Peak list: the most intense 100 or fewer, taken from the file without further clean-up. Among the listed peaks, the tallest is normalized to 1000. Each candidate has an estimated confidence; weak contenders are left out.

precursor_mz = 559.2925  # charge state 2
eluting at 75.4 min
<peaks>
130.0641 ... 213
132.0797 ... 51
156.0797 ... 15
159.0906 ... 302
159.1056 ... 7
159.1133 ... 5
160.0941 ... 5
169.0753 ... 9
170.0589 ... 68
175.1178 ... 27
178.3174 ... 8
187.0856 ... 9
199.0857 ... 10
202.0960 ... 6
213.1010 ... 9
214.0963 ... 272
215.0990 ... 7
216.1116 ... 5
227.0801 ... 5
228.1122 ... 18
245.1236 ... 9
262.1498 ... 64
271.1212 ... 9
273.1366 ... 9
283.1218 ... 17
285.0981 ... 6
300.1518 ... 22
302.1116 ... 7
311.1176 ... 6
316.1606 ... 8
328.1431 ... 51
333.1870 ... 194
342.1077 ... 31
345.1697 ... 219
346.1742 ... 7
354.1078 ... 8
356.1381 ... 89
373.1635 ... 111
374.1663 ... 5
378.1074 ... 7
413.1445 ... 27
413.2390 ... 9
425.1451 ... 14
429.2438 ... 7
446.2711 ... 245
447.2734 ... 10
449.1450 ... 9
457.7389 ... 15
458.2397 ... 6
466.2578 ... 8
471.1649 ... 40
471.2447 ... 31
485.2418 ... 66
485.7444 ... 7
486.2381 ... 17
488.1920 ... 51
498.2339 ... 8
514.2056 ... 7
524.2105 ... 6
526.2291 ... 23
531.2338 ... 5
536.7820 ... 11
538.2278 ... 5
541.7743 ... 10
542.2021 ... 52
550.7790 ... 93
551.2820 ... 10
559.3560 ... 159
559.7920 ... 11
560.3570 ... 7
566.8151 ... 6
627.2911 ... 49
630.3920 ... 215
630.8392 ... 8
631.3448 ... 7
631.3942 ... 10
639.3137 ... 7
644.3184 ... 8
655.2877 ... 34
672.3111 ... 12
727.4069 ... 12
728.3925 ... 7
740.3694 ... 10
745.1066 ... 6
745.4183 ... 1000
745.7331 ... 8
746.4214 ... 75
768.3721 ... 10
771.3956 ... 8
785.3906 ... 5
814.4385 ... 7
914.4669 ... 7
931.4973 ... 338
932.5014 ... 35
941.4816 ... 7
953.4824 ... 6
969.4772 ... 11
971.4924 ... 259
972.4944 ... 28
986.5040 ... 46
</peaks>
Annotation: 159.0906 -> imm(W) | 160.0941 -> imm(W) M+1 | 175.1178 -> y1 | 245.1236 -> y2-NH3 | 262.1498 -> y2 | 300.1518 -> internal DAL | 302.1116 -> internal WD | 316.1606 -> y3-NH3 | 333.1870 -> y3 | 345.1697 -> a2 | 346.1742 -> a2 M+1 | 373.1635 -> b2 | 374.1663 -> b2 M+1 | 413.2390 -> internal DALL | 429.2438 -> y4-NH3 | 446.2711 -> y4 | 447.2734 -> y4 M+1 | 457.7389 -> y8-NH3++ | 458.2397 -> y8-NH3++ M+1 | 488.1920 -> b3 | 550.7790 -> precursor-NH3++ | 551.2820 -> precursor-NH3++ M+1 | 630.3920 -> y6 | 631.3942 -> y6 M+1 | 644.3184 -> a5 | 672.3111 -> b5 | 727.4069 -> y7-H2O | 728.3925 -> y7-NH3 | 745.4183 -> y7 | 746.4214 -> y7 M+1 | 785.3906 -> b6 | 914.4669 -> y8-NH3 | 931.4973 -> y8 | 932.5014 -> y8 M+1
Sequences that fit: {"WWDALLASR": "almost certain, 99%"}
Formula: C53H76N14O13
Theoretical neutral mass: 1116.5716 Da
Precursor mass error: -1.1 ppm
Bonds covered: 7 of 8
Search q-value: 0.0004
Neutral mass: 1116.570 Da
Order not fixed by the main ion series: A4-L5

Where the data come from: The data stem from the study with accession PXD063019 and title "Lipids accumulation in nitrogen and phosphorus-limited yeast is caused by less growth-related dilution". Species in the dataset: Yarrowia lipolytica and Rhodotorula toruloides. Sample conditions: strain: IFO0880; material: cells; method: label-free data-dependent acquisition, Orbitrap Fusion Lumos. For digestion, trypsin was used. Fragmentation was carried out by HCD.